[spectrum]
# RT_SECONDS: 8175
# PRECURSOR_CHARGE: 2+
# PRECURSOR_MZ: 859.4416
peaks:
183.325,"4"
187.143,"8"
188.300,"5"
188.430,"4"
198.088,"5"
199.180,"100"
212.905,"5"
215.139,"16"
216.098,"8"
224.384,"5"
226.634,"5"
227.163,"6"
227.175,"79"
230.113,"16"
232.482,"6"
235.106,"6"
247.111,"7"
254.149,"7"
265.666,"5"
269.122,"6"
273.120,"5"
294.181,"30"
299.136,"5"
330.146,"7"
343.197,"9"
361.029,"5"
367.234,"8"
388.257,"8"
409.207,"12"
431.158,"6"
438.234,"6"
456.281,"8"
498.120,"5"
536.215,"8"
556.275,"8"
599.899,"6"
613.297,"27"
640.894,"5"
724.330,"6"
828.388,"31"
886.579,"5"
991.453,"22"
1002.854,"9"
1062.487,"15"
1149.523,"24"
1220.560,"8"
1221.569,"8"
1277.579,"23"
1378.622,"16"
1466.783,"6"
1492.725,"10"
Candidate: LIITGASAYSQGFDFK, probability 0.99
Modifications: none
Molecular formula: C80H120N18O24
Calculated mass: 1716.8723 Da
Matched intensity: 74%
Backbone bonds with an ion: 12 of 15
Protein: Serine hydroxymethyltransferase (glyA, Q8KC36)
Protein positions: 168-183
Organism: Chlorobaculum tepidum
Observed mass: 1716.869 Da
Residues the ladder does not order: S10-Q11, F15-K16
Peak identities: y2 +FK (294.181), y3 +D (409.207), y4 +F (556.275), y5 +G (613.297), y7 +SQ (828.388), y8 +Y (991.453), y9 +A (1062.487), y10 +S (1149.523), y11 +A (1220.560), y12 +G (1277.579), y13 +T (1378.622), b2 +LI (227.175), y6-NH3 (724.330), a2 (199.180), int(IT-CO) (187.143), int(SQ-H2O) (198.088), int(IT) (215.139), int(SQ) (216.098), int(TGA) (230.113), int(AY) (235.106), int(SQG) (273.120), int(ITGA) (343.197), y11 13C (1221.569)

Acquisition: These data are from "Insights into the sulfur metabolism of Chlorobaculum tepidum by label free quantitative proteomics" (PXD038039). The biological material was derived from Chlorobaculum tepidum TLS. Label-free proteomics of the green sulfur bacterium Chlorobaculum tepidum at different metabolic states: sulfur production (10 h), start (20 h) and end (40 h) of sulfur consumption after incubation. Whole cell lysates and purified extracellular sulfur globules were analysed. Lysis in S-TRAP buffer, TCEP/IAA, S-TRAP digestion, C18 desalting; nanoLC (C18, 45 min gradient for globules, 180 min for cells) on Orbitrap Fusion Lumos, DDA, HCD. The sample: material: whole cell lysate; time: 40 hours post incubation. Proteins were digested with trypsin. Precursors were fragmented using HCD.